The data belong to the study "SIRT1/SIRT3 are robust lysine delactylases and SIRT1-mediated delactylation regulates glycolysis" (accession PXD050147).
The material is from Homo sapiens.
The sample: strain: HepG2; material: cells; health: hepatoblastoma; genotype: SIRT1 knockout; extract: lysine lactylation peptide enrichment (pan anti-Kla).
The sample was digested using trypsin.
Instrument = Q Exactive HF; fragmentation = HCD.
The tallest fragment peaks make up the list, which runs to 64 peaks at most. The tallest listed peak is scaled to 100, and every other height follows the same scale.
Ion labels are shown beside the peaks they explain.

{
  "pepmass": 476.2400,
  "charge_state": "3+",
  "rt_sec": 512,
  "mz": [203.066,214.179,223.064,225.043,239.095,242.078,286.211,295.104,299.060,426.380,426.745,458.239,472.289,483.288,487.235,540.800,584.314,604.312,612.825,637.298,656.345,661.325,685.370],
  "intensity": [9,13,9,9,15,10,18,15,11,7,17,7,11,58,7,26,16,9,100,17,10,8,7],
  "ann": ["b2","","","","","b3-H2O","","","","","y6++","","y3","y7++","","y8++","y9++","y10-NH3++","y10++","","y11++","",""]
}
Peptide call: DSGSDLSHRPK(lac)R [75%]